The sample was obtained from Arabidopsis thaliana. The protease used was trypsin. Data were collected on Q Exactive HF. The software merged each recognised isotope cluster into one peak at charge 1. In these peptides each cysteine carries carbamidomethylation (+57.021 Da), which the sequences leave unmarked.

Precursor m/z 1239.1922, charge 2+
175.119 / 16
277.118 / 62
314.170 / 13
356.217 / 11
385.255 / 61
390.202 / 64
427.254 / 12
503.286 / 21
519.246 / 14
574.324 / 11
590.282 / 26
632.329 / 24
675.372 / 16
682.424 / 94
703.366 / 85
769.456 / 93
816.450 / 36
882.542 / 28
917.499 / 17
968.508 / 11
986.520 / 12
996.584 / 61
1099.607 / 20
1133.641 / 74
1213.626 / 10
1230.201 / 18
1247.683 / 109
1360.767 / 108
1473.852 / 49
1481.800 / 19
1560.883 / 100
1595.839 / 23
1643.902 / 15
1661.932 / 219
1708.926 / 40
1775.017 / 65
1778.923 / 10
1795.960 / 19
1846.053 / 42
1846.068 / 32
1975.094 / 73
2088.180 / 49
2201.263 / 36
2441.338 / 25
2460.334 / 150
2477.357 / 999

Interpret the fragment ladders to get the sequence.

From precursor m/z 1239.1922 and charge 2+, the neutral mass comes to 2476.370 Da.

Start at 19.018 (water plus a proton) and follow the y series from the C-terminus:
y1 175.119: +156.101 = R
y3 385.255: +210.136 = a gap (could be L/I + P, in either order)
y ion 682.424: +297.169 = a gap, left open
y ion 769.456: +87.032 = S
y ion 882.542: +113.086 = L/I
y ion 996.584: +114.042 = N
y ion 1133.641: +137.057 = H
y ion 1247.683: +114.042 = N
y ion 1360.767: +113.084 = L/I
y ion 1473.852: +113.085 = L/I
y ion 1560.883: +87.031 = S
y ion 1661.932: +101.049 = T
y ion 1775.017: +113.085 = L/I
y ion 1846.053: +71.036 = A
y ion 1975.094: +129.041 = E
y ion 2088.180: +113.086 = L/I
y ion 2201.263: +113.083 = L/I
Taking the last y ion from MH+ leaves 276.11 = a gap (could be E + F, in either order)

b series, read from the N-terminus, starting from a proton (1.007):
b2 277.118: +276.111 = a gap (could be E + F, in either order)
b3 390.202: +113.084 = L/I
b4 503.286: +113.084 = L/I
b5 632.329: +129.043 = E
b6 703.366: +71.037 = A
b7 816.450: +113.084 = L/I
b8 917.499: +101.049 = T
b ion 1481.800: +564.301 = a gap, left open
b ion 1595.839: +114.039 = N
b ion 1708.926: +113.087 = L/I
b ion 1795.960: +87.034 = S

The steps fix <gap 276.111>LLEALTSLLNHNLS<gap 297.169><gap 210.136>R, where a mass stands for residues that they leave open. L = Leu or Ile.

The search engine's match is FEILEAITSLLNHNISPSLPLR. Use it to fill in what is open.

- FE: calculated 276.111, observed 276.111
- PSL: calculated 297.169, observed 297.169
- PL: calculated 210.137, observed 210.136
Total: 2476.369 Da calculated, 2476.370 Da from the precursor.

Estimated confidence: secure, 99%
Assignments: 175.119 [y1 +R] | 385.255 [y3 +PL] | 682.424 [y6 +PSL] | 769.456 [y7 +S] | 882.542 [y8 +I] | 996.584 [y9 +N] | 1133.641 [y10 +H] | 1247.683 [y11 +N] | 1360.767 [y12 +L] | 1473.852 [y13 +L] | 1560.883 [y14 +S] | 1661.932 [y15 +T] | 1775.017 [y16 +I] | 1846.053 [y17 +A] | 1975.094 [y18 +E] | 2088.180 [y19 +L] | 2201.263 [y20 +I] | 277.118 [b2 +FE] | 390.202 [b3 +I] | 503.286 [b4 +L] | 632.329 [b5 +E] | 703.366 [b6 +A] | 816.450 [b7 +I] | 917.499 [b8 +T] | 1481.800 [b13] | 1595.839 [b14 +N] | 1708.926 [b15 +I] | 1795.960 [b16 +S] | 986.520 [b9-H2O] | 1099.607 [b10-H2O] | 1778.923 [b16-NH3] | 675.372 [a6] | 314.170 [internal-LEA] | 356.217 [internal-EIL] | 427.254 [internal-ILEA]